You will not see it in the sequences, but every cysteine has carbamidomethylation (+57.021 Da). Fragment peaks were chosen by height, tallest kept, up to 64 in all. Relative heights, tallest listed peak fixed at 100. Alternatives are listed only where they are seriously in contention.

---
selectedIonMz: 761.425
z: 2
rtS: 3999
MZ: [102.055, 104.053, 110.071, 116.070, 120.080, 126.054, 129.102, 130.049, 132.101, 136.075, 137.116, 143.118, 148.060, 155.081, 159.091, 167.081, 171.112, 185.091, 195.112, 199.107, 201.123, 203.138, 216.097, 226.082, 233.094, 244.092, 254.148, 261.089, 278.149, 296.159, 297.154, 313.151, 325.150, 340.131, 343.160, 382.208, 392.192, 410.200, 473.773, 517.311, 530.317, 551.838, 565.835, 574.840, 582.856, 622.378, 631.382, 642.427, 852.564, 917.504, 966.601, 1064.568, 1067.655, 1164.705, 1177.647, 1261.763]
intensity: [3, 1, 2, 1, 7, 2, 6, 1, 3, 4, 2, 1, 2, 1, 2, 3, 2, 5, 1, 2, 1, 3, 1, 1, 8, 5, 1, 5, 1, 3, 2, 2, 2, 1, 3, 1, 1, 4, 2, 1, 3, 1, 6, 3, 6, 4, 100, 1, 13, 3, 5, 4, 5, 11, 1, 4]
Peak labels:
132.101	y1+
203.138	y2+
642.427	y6+
852.564	y8+
966.601	y9+
1067.655	y10+
1164.705	y11+
582.856	y11++
1261.763	y12+
631.382	y12++
261.089	b2+
622.378	y12-H2O++
340.131	b3-H2O+
102.055	a1+
233.094	a2+
143.118	LG-CO internal
171.112	LG internal
195.112	PP internal
199.107	PT internal
216.097	TN internal
278.149	PPT-H2O internal
296.159	PPT internal
313.151	PTN internal
410.200	PPTN internal
104.053	imm M
Candidate: EMPPTNPIRLGLAL, probability 99%
Formula: C68H116N18O19S
Calculated mass: 1520.8385 Da
Matched intensity: 70%
Bond coverage: 8 of 13
Precursor neutral mass: 1520.835 Da

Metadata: The sample was sourced from Homo sapiens. How were the ions fragmented? By HCD.